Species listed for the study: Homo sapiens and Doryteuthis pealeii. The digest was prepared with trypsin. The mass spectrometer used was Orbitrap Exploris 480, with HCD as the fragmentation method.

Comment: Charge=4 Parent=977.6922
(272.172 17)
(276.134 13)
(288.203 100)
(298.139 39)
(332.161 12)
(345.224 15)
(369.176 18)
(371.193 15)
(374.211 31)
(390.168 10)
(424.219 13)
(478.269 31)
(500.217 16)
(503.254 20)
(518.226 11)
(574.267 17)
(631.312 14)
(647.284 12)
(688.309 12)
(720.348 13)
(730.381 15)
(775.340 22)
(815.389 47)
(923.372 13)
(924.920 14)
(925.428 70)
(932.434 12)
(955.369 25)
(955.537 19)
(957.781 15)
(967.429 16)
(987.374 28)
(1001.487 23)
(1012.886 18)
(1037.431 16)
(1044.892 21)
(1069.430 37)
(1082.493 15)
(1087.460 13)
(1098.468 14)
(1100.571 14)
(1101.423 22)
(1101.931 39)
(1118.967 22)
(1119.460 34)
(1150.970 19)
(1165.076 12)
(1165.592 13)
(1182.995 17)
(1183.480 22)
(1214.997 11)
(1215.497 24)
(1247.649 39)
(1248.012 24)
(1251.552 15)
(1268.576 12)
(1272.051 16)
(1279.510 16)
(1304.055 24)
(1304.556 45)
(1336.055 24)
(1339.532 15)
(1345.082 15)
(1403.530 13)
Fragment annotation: 288.203 = y(2) +IR; 967.429 = y(7); 1098.468 = y(8) +M; 1345.082 = y(23)++; 298.139 = b(3) +APE; 369.176 = b(4) +A; 500.217 = b(5) +M; 647.284 = b(6) +F; 775.340 = b(7) +Q
Best hit: APEAMFQPSFLGMESAGIHETTYNSIMKC(+119.00)DVDIR
Estimated probability: 35%
Other possibilities: other (65%)